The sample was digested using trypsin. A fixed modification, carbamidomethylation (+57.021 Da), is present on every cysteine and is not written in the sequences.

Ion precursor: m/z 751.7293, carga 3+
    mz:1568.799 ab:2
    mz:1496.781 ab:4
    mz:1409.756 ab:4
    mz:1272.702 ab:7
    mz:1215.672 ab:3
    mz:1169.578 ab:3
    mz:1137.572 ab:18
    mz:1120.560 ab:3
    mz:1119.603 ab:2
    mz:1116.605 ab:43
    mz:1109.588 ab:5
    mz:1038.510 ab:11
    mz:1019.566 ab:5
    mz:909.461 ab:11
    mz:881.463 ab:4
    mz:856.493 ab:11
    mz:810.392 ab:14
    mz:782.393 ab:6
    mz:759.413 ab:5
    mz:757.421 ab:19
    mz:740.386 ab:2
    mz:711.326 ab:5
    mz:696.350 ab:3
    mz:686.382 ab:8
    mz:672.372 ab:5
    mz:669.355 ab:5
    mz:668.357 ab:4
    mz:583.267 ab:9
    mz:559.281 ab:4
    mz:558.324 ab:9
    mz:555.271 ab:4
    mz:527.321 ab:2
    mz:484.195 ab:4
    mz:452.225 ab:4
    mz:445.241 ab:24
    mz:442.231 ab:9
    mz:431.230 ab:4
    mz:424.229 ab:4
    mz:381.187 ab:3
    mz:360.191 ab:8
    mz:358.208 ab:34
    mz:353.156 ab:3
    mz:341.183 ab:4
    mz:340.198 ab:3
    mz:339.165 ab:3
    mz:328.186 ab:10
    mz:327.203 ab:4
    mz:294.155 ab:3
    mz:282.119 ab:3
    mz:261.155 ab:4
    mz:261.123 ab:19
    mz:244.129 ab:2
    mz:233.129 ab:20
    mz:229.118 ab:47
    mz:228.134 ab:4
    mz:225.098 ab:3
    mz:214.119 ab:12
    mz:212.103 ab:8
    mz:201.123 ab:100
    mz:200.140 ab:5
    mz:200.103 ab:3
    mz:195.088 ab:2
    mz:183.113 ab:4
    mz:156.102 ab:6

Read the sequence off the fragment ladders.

For the precursor at m/z 751.7293 in charge state 3+, the neutral mass is 2252.166 Da.

Beginning at water plus a proton (19.018), read the y ions from the C-terminus:
y2 261.155: +242.137 = a gap (could be E + L/I, or K + N, in either order)
y3 358.208: +97.053 = P
y4 445.241: +87.033 = S
y5 558.324: +113.083 = L/I
y6 686.382: +128.058 = Q
y7 757.421: +71.039 = A
y8 856.493: +99.072 = V
y9 1019.566: +163.073 = Y
y10 1116.605: +97.039 = P
y11 1215.672: +99.067 = V
y12 1272.702: +57.030 = G
y13 1409.756: +137.054 = H
Going from the last y ion to the whole peptide (MH+): 843.42 = an unresolved gap

Series: b; read from: N-terminus; start: a proton (1.007):
b2 229.118: +228.111 = a gap (could be D + L/I, or E + V, or M + P, in either order)
b3 328.186: +99.068 = V
b4 442.231: +114.045 = N
b 1038.510: +596.279 = an unresolved gap
b 1137.572: +99.062 = V

From b 442.231, y 1409.756 and the neutral mass: 402.19 = an unresolved gap

From these steps alone: (228.111 Da)VN(402.19 Da)HGVPYVAQLSP(242.137 Da). L = Leu or Ile.

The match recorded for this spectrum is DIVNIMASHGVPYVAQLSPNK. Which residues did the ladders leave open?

DI accounts for the 228.111 gap (calc. 228.111).
IMAS accounts for the 402.19 gap (calc. 402.194).
NK accounts for the 242.137 gap (calc. 242.138).
Whole peptide: calculated 2252.162 Da, measured 2252.166.

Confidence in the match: confident, 99%
Fragment matches:
- a2+, 201.123
- b2+, 229.118
- y10+, 1116.605
- y3+, 358.208
- y4+, 445.241
- internal-PY-CO, 233.129
- y7+, 757.421
- internal-PY, 261.123
- b11+, 1137.572
- y4-H2O++, 214.119
- y8+, 856.493
- b10+, 1038.510
- b3+, 328.186
- b4+, 442.231
- y5+, 558.324
- internal-PN, 212.103
- internal-VPY, 360.191
- y6+, 686.382
- y12+, 1272.702
- internal-NI-CO, 200.140
- y6-NH3+, 669.355
- internal-PYVAQL, 672.372
- y9+, 1019.566
- internal-NI, 228.134
- internal-PYVA, 431.230
- y2+, 261.155
- y3-NH3+, 341.183
- y13+, 1409.756
- internal-IVN, 327.203
- internal-HGV, 294.155
- y3-H2O+, 340.198
- internal-SHGV, 381.187
- internal-ASHG, 353.156
- internal-AQ, 200.103
- b11-NH3+, 1120.560
- internal-SH, 225.098
- y11+, 1215.672
- internal-SHG, 282.119
- internal-HG, 195.088
- y2-NH3+, 244.129
- y7-NH3+, 740.386